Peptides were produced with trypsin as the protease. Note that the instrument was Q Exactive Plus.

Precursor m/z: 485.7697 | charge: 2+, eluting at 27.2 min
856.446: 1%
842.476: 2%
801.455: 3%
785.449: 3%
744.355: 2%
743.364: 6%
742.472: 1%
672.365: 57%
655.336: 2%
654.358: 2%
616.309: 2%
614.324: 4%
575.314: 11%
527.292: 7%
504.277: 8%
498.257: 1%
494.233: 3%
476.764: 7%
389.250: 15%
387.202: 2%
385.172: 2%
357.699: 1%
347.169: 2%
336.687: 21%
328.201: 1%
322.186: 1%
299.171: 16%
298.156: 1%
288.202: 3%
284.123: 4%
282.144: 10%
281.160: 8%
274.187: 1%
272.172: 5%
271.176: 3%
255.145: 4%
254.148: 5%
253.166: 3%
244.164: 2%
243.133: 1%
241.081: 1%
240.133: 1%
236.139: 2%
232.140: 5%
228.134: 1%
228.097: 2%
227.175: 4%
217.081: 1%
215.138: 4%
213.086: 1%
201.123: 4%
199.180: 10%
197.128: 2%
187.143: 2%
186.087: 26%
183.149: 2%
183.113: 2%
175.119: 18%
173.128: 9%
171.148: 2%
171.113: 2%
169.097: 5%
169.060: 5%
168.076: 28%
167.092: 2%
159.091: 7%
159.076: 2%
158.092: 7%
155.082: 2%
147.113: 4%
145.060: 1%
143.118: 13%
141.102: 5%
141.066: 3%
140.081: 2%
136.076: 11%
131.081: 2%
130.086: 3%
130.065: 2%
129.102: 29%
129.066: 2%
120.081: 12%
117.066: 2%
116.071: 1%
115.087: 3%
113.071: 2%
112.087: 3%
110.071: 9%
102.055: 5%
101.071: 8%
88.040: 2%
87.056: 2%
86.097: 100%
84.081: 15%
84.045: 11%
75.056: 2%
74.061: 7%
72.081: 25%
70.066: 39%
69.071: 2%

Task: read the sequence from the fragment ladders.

Converting the precursor at m/z 485.7697 (2+) to neutral mass gives 969.525 Da.

Starting from water plus a proton (19.018), the y series reads from the C-terminus:
y1 175.119: +156.101 = R
y2 288.202: +113.083 = L/I
y3 389.250: +101.048 = T
y4 504.277: +115.027 = D
y5 575.314: +71.037 = A
y6 672.365: +97.051 = P
y7 785.449: +113.084 = L/I
y8 842.476: +57.027 = G
What is left from the last y ion to MH+: 128.06 = Q

The b ladder begins at 1.007 (a proton) and is read from the N-terminus:
b2 186.087: +185.080 = a gap (could be A + N, or G + Q, in either order)
b3 299.171: +113.084 = L/I

So the match is QGIPADTLR, and its mass works out to 969.524 Da. Note that the steps do not separate L from I.

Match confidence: 0.99
What each peak is: imm. P at 70.066, imm. T at 74.061, imm. Q-NH3 at 84.045, imm. L/I at 86.097, imm. D at 88.040, a1 at 101.071, imm. R-NH3 at 112.087, int. PA-CO at 141.102, int. GI-CO at 143.118, a2 at 158.092, b2-H2O at 168.076, b2-NH3 at 169.060, int. PA at 169.097, int. GI at 171.113, y1 at 175.119, b2 at 186.087, int. TL-CO at 187.143, int. TL-H2O at 197.128, int. TL at 215.138, int. DT at 217.081, a3 at 271.176, b3-H2O at 281.160, b3-NH3 at 282.144, int. PAD at 284.123, y2 at 288.202, b3 at 299.171, y6(2+) at 336.687, int. PADT at 385.172, y3 at 389.250, p-H2O(2+) at 476.764, int. PADTL at 498.257, y4 at 504.277, y5 at 575.314, y6-H2O at 654.358, y6-NH3 at 655.336, y6 at 672.365, y7 at 785.449, y8 at 842.476